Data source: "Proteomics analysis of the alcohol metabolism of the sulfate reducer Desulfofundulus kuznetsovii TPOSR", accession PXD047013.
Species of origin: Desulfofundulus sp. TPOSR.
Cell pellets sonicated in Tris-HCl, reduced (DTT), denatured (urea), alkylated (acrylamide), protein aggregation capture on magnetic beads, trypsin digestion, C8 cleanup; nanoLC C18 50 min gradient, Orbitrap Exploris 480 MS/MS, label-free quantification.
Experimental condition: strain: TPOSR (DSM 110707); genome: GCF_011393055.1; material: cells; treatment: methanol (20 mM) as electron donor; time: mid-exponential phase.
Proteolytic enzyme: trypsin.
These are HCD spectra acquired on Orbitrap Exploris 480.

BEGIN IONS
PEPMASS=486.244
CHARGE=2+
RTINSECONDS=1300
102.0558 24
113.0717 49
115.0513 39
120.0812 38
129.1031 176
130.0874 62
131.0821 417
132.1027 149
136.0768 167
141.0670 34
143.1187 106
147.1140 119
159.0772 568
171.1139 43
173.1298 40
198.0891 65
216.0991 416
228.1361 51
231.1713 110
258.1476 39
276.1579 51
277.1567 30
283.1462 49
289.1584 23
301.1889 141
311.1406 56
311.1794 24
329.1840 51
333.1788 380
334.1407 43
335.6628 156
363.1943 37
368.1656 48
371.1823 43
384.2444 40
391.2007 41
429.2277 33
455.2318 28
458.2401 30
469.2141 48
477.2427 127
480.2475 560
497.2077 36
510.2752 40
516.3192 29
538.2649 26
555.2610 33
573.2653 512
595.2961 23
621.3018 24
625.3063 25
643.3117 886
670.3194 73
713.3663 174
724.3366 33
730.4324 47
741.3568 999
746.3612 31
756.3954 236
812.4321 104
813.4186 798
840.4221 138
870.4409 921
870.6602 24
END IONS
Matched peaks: 147.1140 y1 | 276.1579 y2 | 333.1788 y3 | 480.2475 y4 | 643.3117 y5 | 756.3954 y6 | 813.4186 y7 | 870.4409 y8 | 159.0772 b2 | 216.0991 b3 | 329.1840 b4 | 129.1031 y1-H2O | 130.0874 y1-NH3 | 258.1476 y2-H2O | 625.3063 y5-H2O | 141.0670 b2-H2O | 198.0891 b3-H2O | 621.3018 b6-H2O | 131.0821 a2 | 301.1889 a4 | 477.2427 precursor-H2O(2+) | 115.0513 internal GG | 143.1187 internal GL-CO | 171.1139 internal GL | 228.1361 internal GGL | 277.1567 internal LY | 283.1462 internal YF-CO | 311.1406 internal YF | 334.1407 internal FGE | 368.1656 internal YFG | 391.2007 internal GGLY | 497.2077 internal YFGE | 102.0558 E immonium | 120.0812 F immonium | 136.0768 Y immonium
Interpretation: TGGLYFGEK
Conf.: 0.90
PTMs: none | Chemical formula: C45H66N10O14 | Calculated monoisotopic mass: 970.4760 Da | Cleavages seen: 8 of 8 | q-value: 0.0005 | Observed mass: 970.473 Da | Cleavage: one end was not made by the enzyme